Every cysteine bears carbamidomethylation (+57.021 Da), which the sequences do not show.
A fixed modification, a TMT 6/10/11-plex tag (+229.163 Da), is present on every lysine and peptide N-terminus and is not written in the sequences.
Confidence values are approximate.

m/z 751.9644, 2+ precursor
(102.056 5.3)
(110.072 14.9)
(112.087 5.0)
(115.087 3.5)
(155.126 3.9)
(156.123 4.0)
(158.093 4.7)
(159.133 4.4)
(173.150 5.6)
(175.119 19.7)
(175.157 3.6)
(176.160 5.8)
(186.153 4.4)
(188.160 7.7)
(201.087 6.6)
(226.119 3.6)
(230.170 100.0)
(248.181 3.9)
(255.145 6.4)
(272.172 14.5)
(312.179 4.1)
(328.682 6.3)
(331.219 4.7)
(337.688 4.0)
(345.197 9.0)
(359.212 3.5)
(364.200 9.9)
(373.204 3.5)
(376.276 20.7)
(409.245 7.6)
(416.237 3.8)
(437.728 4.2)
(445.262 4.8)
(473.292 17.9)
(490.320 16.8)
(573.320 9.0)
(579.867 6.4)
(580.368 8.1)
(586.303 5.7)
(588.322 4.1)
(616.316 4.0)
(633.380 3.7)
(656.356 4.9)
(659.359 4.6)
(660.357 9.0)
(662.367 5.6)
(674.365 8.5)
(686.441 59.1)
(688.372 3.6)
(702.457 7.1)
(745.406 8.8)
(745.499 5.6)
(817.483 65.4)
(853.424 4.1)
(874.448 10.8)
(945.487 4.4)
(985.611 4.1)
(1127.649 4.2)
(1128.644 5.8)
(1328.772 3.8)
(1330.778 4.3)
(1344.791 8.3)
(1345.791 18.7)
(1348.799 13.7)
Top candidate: DKDPVNK
How sure: 98%
Chemical formula: C58[13C]12H118N13[15N]3O19; Error: +4.6 ppm; Explained intensity: 49%; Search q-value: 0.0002; Species: Mus musculus; Observed mass: 1501.914 Da; Order taken from the database: P4-V5
Explained peaks: intact tag (230.170), b1 (345.197), y1 (376.276), y2-NH3 (473.292), y2 (490.320), y6 2+ (579.867), y6 2+ isotope (580.368), y4 (686.441), b2 (702.457), b3 (817.483), b6 (1127.649), b6 isotope (1128.644)

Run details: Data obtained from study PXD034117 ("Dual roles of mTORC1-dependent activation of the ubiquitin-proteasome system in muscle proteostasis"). Organism: Mus musculus. Experimental condition: material: skeletal muscle. Cleavage enzyme: trypsin. Measured on Q Exactive HF.